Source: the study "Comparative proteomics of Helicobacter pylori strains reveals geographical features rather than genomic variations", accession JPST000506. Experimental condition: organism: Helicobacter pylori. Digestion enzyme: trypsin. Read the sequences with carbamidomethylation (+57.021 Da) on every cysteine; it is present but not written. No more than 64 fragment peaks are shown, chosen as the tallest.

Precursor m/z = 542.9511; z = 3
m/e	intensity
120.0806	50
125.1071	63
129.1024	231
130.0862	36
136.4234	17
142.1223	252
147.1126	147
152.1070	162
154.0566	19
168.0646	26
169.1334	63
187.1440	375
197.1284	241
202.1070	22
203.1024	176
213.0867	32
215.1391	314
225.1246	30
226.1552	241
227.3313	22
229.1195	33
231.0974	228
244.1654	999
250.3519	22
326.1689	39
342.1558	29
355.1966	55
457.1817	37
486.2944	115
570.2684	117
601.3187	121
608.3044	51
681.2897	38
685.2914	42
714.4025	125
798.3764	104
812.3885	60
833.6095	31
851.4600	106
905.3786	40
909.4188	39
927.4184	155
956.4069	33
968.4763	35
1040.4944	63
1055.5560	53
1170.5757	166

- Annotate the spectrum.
  147.11 y1 +K, 244.17 y2 +P, 486.29 y4 +IE, 601.32 y5 +D, 714.40 y6 +I, 851.46 y7 +H, 1055.56 y9 +GF, 1170.58 y10 +D, 215.14 b2 +LT, 129.10 y1-H2O, 130.09 y1-NH3, 226.16 y2-H2O, 355.20 y3-H2O, 197.13 b2-H2O, 326.17 b3-H2O, 187.14 a2, 203.10 internal-TE-CO, 213.09 internal-TE-H2O, 229.12 internal-ID, 231.10 internal-TE, 342.16 internal-GFH, 457.18 internal-DGFH, 120.08 F immonium

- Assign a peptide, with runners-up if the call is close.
  * LTEIDGFHIDIEPK: 0.99

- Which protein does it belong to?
  D-3-phosphoglycerate dehydrogenase (C2R92_00755, A0A1V3B6D7, Helicobacter pylori), residues 437 to 450 (other genes whose proteins hold it: 28).

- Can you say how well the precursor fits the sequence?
  The calculated m/z comes out at 542.9506, for an error of +0.8 ppm.

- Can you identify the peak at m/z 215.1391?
  The peak at m/z 215.1391 is assigned to b2, which represents the first 2 residues (LT), charge 1+.